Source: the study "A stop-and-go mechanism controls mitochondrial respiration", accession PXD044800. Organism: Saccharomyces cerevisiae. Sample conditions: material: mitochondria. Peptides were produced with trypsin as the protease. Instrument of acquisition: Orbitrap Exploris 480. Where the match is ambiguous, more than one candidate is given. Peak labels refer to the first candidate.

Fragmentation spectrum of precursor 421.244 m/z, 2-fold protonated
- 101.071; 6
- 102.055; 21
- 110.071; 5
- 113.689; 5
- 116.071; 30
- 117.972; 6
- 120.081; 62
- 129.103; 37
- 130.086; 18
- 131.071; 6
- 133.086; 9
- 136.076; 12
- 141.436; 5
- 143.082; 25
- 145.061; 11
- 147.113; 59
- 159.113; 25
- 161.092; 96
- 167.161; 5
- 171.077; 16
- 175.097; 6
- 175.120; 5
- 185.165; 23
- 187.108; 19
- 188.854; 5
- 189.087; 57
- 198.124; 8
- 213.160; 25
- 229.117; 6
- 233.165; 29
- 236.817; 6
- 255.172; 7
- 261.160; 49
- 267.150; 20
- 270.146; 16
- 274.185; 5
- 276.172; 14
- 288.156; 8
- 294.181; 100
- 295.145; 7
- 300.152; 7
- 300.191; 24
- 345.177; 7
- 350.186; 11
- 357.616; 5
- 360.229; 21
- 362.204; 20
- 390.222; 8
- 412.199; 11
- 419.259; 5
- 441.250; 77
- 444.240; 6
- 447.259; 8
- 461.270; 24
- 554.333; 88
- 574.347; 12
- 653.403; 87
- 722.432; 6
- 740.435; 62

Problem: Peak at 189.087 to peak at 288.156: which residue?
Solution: The difference is 99.069, which corresponds to valine (V), residue mass 99.068.

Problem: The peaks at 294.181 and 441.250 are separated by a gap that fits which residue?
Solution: The interval measures 147.069 and matches phenylalanine (F), residue mass 147.068.

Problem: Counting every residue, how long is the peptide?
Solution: Length: 7 residues.

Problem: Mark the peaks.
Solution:
y2	294.181
a2	161.092
y4	554.333
y5	653.403
y3	441.250
Imm-F	120.081
y6	740.435
y1	147.113
b2	189.087
LF internal	261.160
y1-H2O	129.103
LF-CO internal	233.165
VL internal	213.160
SV-CO internal	159.113
SVL internal	300.191
VL-CO internal	185.165
VLF internal	360.229
FF-CO internal	267.150
y6-NH3(2+)	362.204
SV internal	187.108
y1-NH3	130.086
b3-H2O	270.146
b2-H2O	171.077
y2-H2O	276.172
b3	288.156
SVLF internal	447.259
FF internal	295.145

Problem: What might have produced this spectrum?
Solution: TSVLFFK
Est. probability: 99%
Other candidates: -